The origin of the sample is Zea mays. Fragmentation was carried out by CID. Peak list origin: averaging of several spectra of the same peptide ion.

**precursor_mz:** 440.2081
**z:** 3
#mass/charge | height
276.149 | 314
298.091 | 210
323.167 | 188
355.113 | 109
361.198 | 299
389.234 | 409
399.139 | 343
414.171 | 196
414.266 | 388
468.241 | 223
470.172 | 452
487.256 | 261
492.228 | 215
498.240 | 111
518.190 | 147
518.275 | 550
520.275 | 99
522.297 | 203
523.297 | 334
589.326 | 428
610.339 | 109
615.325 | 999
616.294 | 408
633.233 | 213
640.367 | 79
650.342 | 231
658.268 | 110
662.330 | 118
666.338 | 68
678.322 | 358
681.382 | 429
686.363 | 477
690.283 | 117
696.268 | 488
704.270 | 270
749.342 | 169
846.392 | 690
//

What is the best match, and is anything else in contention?
SFTHC(cam)APEIEK
Estimated confidence: very high

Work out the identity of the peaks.
276.149 y2
298.091 int HC(cam)
389.234 y3
399.139 int THC(cam)
470.172 int THC(cam)A
492.228 y8^2
518.275 y4
615.325 y5
633.233 b5
686.363 y6
704.270 b6
846.392 y7

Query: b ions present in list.
b5 and b6.

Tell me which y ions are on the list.
y2, y3, y4, y5, y6, y7 and y8.